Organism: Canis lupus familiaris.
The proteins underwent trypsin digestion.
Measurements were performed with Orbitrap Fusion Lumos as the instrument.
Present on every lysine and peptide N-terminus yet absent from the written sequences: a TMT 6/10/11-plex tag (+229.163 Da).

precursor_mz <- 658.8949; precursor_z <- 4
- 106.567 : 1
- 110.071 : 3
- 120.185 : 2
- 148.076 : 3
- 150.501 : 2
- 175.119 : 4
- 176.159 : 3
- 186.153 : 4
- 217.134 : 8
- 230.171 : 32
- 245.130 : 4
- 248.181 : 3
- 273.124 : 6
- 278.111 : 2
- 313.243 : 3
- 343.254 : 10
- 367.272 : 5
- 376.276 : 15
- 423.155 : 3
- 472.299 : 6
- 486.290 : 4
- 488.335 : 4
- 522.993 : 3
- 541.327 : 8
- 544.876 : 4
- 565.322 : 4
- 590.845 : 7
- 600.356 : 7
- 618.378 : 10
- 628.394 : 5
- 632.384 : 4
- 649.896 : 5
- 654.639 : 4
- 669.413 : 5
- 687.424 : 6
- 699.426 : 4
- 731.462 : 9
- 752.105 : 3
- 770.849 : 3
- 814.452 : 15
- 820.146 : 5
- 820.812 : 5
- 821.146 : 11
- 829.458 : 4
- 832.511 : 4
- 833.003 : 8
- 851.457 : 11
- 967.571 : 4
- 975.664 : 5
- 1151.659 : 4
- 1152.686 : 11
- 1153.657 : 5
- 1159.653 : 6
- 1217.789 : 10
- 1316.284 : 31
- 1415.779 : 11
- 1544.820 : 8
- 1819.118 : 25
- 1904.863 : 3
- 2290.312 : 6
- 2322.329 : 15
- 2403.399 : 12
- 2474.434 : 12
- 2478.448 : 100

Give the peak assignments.
230.171 is intact tag | 1819.118 is y9 | 376.276 is y1 | 814.452 is b5 | 1415.779 is b8 | 343.254 is b1 | 1217.789 is y6 | 1544.820 is b9 | 600.356 is b3 | 2290.312 is y13 | 472.299 is b2 | 367.272 is y2^2 | 975.664 is y4 | 488.335 is y4^2 | 967.571 is y10^2 | 829.458 is b10^2 | 699.426 is b4 | 544.876 is y5^2 | 654.639 is p-17^4

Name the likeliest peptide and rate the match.
IEQVDKEDEIIEKK
Estimated confidence: 0.99
Runners-up: none

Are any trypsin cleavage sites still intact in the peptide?
2, located after K6 and K13.